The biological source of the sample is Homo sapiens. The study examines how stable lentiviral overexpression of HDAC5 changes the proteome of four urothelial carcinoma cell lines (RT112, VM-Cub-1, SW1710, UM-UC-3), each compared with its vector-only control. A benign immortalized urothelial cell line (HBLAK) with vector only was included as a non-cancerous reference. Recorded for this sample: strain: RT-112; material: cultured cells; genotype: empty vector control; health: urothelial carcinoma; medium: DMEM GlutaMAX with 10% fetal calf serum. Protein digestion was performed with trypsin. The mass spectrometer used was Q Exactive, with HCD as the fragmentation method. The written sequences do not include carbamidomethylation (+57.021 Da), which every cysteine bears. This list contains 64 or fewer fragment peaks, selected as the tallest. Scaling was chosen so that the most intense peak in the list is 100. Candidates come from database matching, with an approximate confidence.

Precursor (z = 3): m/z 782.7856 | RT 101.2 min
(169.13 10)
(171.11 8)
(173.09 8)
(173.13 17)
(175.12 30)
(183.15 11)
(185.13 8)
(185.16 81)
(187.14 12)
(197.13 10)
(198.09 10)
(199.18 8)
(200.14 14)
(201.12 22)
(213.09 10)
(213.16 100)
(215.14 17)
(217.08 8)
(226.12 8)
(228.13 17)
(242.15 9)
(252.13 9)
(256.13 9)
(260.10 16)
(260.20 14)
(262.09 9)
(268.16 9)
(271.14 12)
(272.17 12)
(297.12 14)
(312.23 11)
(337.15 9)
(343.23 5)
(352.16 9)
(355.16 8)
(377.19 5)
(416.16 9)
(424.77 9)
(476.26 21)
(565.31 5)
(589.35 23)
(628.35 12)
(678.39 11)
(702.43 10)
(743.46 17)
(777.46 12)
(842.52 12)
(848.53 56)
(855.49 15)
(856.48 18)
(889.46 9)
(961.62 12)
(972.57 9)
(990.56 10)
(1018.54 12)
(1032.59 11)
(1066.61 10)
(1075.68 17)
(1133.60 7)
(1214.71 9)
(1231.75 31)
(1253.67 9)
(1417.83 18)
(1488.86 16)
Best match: VLVCTATLAWGVNLPAHAVIIK
Confidence in the match: very likely
Modifications: only the fixed ones; Precursor error: +2.4 ppm; Bond coverage: 9 of 21; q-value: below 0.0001; Species: Homo sapiens
Peak assignments:
213.16: b2
185.16: a2
848.53: y8
1231.75: y12
476.26: internal PAHAV
1417.83: y13
215.14: internal TL
228.13: internal NL
260.10: internal VC
1488.86: y14
260.20: y2
200.14: internal NL-CO
271.14: internal GVN
187.14: y3(2+)
961.62: y9
312.23: b3
197.13: internal TL-H2O
1253.67: b12-H2O
262.09: internal CT
424.77: y8(2+)
173.09: internal TA
171.11: internal AV
185.13: internal LA
377.19: internal PAHA